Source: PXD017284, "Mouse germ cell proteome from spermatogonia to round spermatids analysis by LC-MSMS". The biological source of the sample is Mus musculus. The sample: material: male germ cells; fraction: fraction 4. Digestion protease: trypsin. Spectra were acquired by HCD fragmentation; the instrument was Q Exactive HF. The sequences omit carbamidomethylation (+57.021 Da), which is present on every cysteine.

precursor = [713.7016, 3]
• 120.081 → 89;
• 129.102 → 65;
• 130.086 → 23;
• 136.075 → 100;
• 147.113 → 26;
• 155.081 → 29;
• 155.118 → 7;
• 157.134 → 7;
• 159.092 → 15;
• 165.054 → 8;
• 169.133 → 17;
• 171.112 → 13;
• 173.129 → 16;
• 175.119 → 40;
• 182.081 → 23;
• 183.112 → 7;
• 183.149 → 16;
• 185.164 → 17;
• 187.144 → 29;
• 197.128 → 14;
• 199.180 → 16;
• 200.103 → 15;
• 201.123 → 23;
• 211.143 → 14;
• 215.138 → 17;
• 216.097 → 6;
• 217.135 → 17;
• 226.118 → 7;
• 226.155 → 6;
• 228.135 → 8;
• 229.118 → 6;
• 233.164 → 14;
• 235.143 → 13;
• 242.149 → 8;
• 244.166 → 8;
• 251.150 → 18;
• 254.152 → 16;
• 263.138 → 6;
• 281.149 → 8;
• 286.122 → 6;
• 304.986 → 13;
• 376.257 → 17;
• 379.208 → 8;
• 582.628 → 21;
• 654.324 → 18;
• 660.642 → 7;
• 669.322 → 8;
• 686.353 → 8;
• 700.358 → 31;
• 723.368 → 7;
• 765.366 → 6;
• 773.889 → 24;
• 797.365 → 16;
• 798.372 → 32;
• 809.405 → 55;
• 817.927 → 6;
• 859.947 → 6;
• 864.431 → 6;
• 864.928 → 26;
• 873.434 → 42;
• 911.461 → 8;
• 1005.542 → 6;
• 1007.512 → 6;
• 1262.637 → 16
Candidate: QRPSAEELLTHHFAQLVY - 0.99
Chemical formula: C97H147N27O28 | Calculated monoisotopic mass: 2138.0909 Da | Precursor mass error: -3.7 ppm | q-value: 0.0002 | Protein: Mitogen-activated protein kinase kinase kinase 3 (Map3k3, Q61084) | Protein's organism: Mus musculus | Precursor neutral mass: 2138.083 Da | Order not shown by the fragments: Q1-E6, L9-H11
Marked peaks: 136.075 Y immonium; 120.081 F immonium; 809.405 b14++; 873.434 b15++; 798.372 b7+; 700.358 b12++; 187.144 int. LT-CO; 864.928 b15-NH3++; 773.889 b13++; 182.081 y1+; 215.138 int. LT; 1262.637 b11+; 200.103 int. AQ; 197.128 int. LT-H2O; 669.322 b6+; 911.461 b8+; 242.149 int. QL; 281.149 y2+; 723.368 y6-NH3+; 1007.512 b9-NH3+; 263.138 y2-H2O+; 864.431 b15-H2O++; 765.366 b13-NH3++